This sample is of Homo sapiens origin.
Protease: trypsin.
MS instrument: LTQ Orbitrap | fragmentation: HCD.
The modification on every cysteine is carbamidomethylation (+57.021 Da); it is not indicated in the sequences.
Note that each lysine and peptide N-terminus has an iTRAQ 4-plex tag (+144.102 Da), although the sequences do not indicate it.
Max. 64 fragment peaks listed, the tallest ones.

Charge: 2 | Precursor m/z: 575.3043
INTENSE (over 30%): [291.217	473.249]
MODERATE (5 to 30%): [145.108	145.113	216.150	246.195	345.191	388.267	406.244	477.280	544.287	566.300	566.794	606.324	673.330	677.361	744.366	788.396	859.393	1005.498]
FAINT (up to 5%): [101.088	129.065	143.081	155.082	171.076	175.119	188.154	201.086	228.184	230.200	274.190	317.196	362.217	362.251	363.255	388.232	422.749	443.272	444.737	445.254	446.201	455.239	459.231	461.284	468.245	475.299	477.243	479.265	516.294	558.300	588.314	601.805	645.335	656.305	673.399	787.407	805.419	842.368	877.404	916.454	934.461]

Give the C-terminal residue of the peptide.
Residue: lysine (K).

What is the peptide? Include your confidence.
AEQAEADK
How sure: 0.99

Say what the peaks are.
291.217 y1; 473.249 b3; 477.280 y3; 677.361 y5; 859.393 b7; 673.330 b5; 544.287 b4; 606.324 y4; 406.244 y2; 345.191 b2; 566.794 precursor-NH3++; 566.300 precursor-H2O++; 216.150 b1; 788.396 y6-NH3; 744.366 b6; 588.314 y4-H2O; 445.254 a3; 805.419 y6; 317.196 a2; 934.461 y7; 274.190 y1-NH3; 188.154 a1; 787.407 y6-H2O; 916.454 y7-H2O; 516.294 a4; 645.335 a5; 842.368 b7-NH3; 201.086 int AE; 656.305 b5-NH3; 388.232 y2-H2O; 455.239 b3-H2O

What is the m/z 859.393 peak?
Peak at m/z 859.393, assigned b7: the first 7 residues (AEQAEAD), charge 1+.

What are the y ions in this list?
y1, y2, y3, y4, y5, y6 and y7.

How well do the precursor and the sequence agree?
Compared with the calculated m/z (575.3031), the error amounts to +2.0 ppm.

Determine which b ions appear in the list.
b1, b2, b3, b4, b5, b6 and b7.